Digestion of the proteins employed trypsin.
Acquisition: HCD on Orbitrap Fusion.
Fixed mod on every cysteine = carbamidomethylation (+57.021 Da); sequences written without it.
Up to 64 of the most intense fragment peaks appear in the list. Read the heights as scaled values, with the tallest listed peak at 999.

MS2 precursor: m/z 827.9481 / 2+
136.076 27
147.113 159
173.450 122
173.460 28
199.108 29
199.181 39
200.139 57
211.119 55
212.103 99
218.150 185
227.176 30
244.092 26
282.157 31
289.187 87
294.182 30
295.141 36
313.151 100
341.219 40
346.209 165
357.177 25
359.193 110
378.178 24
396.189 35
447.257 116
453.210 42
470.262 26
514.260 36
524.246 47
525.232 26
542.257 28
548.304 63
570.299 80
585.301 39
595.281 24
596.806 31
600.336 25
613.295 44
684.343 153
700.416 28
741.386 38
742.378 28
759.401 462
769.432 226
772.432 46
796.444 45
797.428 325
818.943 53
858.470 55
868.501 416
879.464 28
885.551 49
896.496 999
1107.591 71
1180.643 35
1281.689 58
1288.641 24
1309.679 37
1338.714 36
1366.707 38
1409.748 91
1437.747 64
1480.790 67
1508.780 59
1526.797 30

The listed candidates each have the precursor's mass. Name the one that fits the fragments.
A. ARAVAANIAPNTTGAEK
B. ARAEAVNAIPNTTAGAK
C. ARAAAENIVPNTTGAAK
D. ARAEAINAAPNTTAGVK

C

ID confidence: 99%
What each peak is: y1 (147.113), y2-H2O (200.139), b2-NH3 (211.119), PN internal (212.103), y2 (218.150), EN internal (244.092), b3-NH3 (282.157), y3 (289.187), PNT-H2O internal (295.141), PNT internal (313.151), y4 (346.209), ENI internal (357.177), y5 (447.257), PNTTGA internal (542.257), y6 (548.304), b6 (570.299), b7 (684.343), y8-H2O (741.386), y8-NH3 (742.378), y8 (759.401), a8 (769.432), b8 (797.428), precursor-H2O(2+) (818.943), y9 (858.470), a9 (868.501), b9-NH3 (879.464), b9 (896.496), b11 (1107.591), a13 (1281.689), b13 (1309.679), y14-H2O (1338.714), b14 (1366.707), y15-H2O (1409.748), b15 (1437.747), a16 (1480.790), b16 (1508.780)